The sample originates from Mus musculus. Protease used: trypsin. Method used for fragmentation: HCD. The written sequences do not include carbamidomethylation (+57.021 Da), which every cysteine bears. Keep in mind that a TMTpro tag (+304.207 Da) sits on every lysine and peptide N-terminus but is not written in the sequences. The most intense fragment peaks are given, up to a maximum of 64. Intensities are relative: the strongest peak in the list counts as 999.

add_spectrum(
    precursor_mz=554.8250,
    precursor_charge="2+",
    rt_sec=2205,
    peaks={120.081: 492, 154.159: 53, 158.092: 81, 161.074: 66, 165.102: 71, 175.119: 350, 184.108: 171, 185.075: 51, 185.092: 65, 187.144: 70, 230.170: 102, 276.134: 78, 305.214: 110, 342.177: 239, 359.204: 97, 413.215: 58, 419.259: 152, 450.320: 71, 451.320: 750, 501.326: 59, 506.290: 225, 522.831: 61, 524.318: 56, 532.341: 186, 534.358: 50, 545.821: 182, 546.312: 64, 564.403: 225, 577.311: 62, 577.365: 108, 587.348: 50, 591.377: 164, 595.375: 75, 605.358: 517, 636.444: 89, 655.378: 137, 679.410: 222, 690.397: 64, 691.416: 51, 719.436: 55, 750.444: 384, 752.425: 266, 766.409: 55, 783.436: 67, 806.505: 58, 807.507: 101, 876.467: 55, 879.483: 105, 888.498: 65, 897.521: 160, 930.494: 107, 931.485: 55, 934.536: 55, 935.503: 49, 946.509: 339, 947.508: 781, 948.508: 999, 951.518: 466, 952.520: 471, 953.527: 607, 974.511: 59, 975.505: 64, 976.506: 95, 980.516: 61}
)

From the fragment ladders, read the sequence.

The neutral mass of the precursor (m/z 554.8250, 2+) is 1107.635 Da.

Here is the y series, read from the C-terminus and starting from water plus a proton (19.018):
y1 175.119: +156.101 = R
y3 359.204: +184.085 = a gap consistent with P + S
y5 577.311: +218.107 = a gap consistent with A + F
y6 690.397: +113.086 = L/I
Last y -> MH+ (whole peptide): 418.25 = N with the terminal +304.21

b series, reading in from the N-terminus, initial value a proton (1.007):
b1 419.259: +418.252 = N with the terminal +304.21
b2 532.341: +113.082 = L/I
b3 679.410: +147.069 = F
b4 750.444: +71.034 = A
b6 934.536: +184.092 = a gap consistent with P + S
From the last b ion to the whole peptide (MH+, less water): 156.10 = R

The steps fix NLFA(184.092 Da)R, where a mass stands for residues that they leave open. L stands for leucine or isoleucine, which have the same mass.

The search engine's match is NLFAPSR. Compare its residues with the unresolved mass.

The gap of 184.092 is PS, calculated 184.085.
The peptide's calculated mass is 1107.636 Da.

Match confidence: 95%
Peaks accounted for:
ion	m/z
y1 +R	175.119
y3 +PS	359.204
y5 +FA	577.311
y6 +L	690.397
b1 +N	419.259
b2 +L	532.341
b3 +F	679.410
b4 +A	750.444
b6 +PS	934.536
y1-NH3	158.092
y3-NH3	342.177
y4-NH3	413.215
p-H2O²⁺	545.821
p-NH3²⁺	546.312
imm. F	120.081
tag ion	305.214